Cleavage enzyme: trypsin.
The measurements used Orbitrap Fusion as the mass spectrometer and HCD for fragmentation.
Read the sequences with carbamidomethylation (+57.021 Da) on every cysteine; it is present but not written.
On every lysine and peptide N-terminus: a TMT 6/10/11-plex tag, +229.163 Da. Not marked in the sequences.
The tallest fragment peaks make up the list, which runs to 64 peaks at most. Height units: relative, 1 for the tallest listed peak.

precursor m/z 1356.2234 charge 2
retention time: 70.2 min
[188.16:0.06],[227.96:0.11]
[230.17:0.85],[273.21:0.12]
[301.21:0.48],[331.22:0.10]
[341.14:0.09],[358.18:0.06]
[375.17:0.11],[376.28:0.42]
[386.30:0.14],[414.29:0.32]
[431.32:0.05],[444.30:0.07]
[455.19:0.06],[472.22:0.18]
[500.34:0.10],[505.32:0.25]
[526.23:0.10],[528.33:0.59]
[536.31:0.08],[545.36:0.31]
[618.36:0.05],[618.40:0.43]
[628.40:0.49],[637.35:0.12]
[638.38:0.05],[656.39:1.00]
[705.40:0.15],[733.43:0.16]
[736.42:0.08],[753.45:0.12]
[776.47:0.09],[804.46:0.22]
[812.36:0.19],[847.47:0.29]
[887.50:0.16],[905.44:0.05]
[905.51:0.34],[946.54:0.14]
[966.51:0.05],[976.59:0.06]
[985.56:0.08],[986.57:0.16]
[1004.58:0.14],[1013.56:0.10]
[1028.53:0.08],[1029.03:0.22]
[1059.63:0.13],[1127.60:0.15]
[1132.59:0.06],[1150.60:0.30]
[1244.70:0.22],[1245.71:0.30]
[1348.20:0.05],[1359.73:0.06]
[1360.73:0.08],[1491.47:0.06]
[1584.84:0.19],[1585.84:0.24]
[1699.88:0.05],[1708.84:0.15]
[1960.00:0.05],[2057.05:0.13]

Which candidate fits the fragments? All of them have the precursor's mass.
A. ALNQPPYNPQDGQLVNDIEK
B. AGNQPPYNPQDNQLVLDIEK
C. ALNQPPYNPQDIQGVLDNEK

Answer: A, ALNQPPYNPQDGQLVNDIEK.

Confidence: 0.99
Explained peaks:
230.17 whole tag
273.21 a1
301.21 b1
341.14 internal PQD
358.18 internal PPY
375.17 internal PYN
376.28 y1
386.30 a2
414.29 b2
455.19 internal NPQD
472.22 internal PPYN
500.34 a3
505.32 y2
526.23 internal PQDGQ
528.33 b3
618.40 y3
628.40 a4
638.38 b4-H2O
656.39 b4
733.43 y4
736.42 b5-NH3
753.45 b5
847.47 y5
946.54 y6
985.56 a7
1013.56 b7
1028.53 y16(2+)
1059.63 y7
1127.60 b8
1244.70 y9
1245.71 y9 M+1
1359.73 y10
1360.73 y10 M+1
1584.84 y12
1585.84 y12 M+1